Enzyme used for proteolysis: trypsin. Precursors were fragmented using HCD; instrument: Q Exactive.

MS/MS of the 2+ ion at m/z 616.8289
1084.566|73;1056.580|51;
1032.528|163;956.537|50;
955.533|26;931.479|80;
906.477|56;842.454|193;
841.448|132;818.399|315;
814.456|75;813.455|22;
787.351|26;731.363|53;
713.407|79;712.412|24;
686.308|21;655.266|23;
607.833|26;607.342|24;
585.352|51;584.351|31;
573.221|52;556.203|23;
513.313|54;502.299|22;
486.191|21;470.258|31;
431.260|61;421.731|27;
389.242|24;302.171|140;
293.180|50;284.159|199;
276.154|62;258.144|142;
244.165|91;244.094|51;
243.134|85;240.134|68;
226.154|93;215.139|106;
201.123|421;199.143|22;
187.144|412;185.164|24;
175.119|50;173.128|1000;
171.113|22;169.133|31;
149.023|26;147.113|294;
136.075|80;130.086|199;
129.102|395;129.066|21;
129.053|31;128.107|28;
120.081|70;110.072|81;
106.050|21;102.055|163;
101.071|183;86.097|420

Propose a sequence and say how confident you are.
1. TVTISDNANAVK	0.99

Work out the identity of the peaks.
86.10 is imm(L/I), 129.10 is y(1)-H2O, 130.09 is y(1)-NH3, 147.11 is y(1), 171.11 is int. AV, 173.13 is a(2), 187.14 is int. TI-CO, 201.12 is b(2), 215.14 is int. TI, 284.16 is b(3)-H2O, 302.17 is b(3), 431.26 is y(4), 502.30 is y(5), 731.36 is b(7), 818.40 is y(8), 931.48 is y(9), 1032.53 is y(10)

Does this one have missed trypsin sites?
No missed sites.

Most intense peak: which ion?
Assignment for m/z 173.128: a(2), i.e. the first 2 residues (TV), charge 1+, minus CO.

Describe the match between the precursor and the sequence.
By calculation the m/z is 616.8277, which means an error of +2.0 ppm.

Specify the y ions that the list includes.
y1, y4, y5, y8, y9 and y10.